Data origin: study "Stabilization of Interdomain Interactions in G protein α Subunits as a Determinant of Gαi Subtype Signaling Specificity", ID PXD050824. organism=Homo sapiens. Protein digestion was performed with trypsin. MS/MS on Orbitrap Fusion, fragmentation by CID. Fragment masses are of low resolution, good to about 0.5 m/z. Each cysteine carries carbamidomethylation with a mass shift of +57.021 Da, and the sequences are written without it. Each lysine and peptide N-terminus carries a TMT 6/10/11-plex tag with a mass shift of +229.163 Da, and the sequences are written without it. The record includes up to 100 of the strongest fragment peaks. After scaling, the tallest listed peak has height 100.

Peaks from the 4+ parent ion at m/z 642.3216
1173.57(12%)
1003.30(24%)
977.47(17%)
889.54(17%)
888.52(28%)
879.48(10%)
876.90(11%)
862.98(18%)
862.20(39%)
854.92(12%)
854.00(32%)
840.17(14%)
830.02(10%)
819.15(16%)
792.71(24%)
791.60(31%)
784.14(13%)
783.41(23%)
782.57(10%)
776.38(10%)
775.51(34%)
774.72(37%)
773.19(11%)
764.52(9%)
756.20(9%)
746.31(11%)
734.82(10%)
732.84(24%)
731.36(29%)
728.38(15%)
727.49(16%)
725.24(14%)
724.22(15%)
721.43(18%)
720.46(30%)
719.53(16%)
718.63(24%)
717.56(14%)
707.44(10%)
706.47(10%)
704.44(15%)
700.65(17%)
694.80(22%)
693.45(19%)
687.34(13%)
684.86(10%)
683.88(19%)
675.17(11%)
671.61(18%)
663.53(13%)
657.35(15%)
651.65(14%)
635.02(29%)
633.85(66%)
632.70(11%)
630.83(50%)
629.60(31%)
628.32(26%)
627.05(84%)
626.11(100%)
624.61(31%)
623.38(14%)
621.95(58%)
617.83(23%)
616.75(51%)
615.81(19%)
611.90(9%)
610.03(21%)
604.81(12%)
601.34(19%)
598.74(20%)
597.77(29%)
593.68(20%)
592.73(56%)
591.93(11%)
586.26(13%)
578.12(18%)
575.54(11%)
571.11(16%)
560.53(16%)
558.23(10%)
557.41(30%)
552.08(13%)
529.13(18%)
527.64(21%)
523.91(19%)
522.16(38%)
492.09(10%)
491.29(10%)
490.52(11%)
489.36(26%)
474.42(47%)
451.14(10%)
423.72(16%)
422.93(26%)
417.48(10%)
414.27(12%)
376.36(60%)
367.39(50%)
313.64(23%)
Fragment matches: 376.36 is y(1), 489.36 is y(2), 557.41 is y(7)++, 782.57 is y(11)++, 522.16 is y(11)+++, 840.17 is y(12)++, 592.73 is y(13)+++, 616.75 is y(14)+++, 720.46 is b(4), 791.60 is b(5), 727.49 is b(11)++, 756.20 is b(12)++, 862.20 is b(14)++, 888.52 is b(6) or y(13)++, 490.52 is y(2) isotope, 721.43 is b(4) isotope
Rank 1: M[Oxidation]DIDAPDVDVHGPDW[Dioxidation]HLK - 80%; or MDIDAP[Oxidation]DVDVHGPDW[Dioxidation]HLK - 10%
Positional isomers that this scan does not fully resolve.
Source protein: Neuroblast differentiation-associated protein AHNAK (AHNAK, Q09666)
Protein's organism: Homo sapiens
Neutral mass: 2565.257 Da